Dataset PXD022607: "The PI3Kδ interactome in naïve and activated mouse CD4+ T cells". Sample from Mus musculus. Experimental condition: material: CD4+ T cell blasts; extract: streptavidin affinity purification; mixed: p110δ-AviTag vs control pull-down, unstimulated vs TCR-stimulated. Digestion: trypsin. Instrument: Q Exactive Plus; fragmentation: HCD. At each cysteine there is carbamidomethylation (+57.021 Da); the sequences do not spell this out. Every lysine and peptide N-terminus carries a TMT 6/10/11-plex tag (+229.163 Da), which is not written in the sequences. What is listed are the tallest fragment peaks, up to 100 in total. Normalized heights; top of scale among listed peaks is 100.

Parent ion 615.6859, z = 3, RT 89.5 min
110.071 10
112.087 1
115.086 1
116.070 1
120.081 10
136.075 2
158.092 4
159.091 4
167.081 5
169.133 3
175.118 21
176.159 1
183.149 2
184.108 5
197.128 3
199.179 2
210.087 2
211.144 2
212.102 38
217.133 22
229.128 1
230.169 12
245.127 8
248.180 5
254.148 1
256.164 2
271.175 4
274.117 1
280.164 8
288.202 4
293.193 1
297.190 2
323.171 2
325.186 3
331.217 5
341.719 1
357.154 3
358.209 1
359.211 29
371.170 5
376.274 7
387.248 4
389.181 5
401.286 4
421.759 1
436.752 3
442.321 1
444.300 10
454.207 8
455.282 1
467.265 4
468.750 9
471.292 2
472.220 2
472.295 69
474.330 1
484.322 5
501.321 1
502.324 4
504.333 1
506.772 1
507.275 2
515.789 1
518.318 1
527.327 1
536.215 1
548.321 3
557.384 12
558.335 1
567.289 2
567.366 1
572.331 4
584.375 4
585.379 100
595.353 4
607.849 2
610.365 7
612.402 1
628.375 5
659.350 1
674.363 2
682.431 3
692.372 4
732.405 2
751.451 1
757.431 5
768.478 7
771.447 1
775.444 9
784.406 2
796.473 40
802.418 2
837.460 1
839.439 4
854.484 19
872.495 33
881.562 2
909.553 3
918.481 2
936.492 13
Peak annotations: 585.38 [b(3)+], 472.30 [b(2)+], 796.47 [b(5)+], 212.10 [internal PN], 359.21 [b(1)+], 217.13 [internal PF-CO], 175.12 [y(1)+], 936.49 [y(7)+], 230.17 [whole tag], 557.38 [a(3)+], 120.08 [immonium F], 444.30 [a(2)+], 468.75 [y(7)++], 245.13 [internal PF], 768.48 [a(5)+], 184.11 [internal PN-CO], 331.22 [a(1)+], 839.44 [y(6)+], 692.37 [y(5)+], 288.20 [y(2)+], 158.09 [y(1)-NH3+], 271.18 [y(2)-NH3+], 401.29 [y(3)+], 909.55 [b(6)+], 325.19 [internal IPN], 682.43 [b(4)+], 183.15 [internal IP-CO], 881.56 [a(6)+], 211.14 [internal IP], 112.09 [immonium R-NH3], 567.37 [b(3)-H2O+], 358.21 [internal IPF], 536.22 [internal PFQM(+31.99)]
Best match: ELIPNIPFQM(+31.99)LLR [0.90]
PTMs: dioxidation on M10; Elemental formula: C82[13C]4H142N19[15N]O22S; Intensity explained: 65%; Cleavages seen: 11 of 12; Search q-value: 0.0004; Neutral mass: 1844.036 Da; Order not shown by the fragments: Q9-M10